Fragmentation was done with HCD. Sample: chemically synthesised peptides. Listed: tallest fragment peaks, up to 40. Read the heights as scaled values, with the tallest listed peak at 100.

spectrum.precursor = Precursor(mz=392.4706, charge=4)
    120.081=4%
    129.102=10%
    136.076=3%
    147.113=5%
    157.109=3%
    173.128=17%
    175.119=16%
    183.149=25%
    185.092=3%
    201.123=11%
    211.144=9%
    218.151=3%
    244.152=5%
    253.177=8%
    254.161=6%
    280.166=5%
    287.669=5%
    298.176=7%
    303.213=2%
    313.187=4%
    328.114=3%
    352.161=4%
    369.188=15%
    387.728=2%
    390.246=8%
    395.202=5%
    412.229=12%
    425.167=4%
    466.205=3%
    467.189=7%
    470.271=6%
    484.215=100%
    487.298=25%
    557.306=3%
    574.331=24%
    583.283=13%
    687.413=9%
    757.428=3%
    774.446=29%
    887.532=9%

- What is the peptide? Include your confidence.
  RPDDVPLSLSPSKR
P(correct): 99%
Lower-ranked matches: none found

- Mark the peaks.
  157.11  y1-H2O
173.13  internal LS-CO
175.12  y1
183.15  internal PL-CO
185.09  internal SP
201.12  internal LS
211.14  internal PL
244.15  y4 2+
254.16  b2
280.17  internal PLS-H2O
287.67  y5 2+
298.18  internal PLS
303.21  y2
313.19  internal PSK
328.11  internal PDD
352.16  b3-NH3
369.19  b3
387.73  y7 2+
390.25  y3
466.21  b4-H2O
467.19  b4-NH3
470.27  y4-NH3
484.22  b4
487.30  y4
557.31  y5-NH3
574.33  y5
583.28  b5
687.41  y6
774.45  y7
887.53  y8

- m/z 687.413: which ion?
  The annotation at m/z 687.413 is y6, which stands for the last 6 residues (LSPSKR), charge 1+.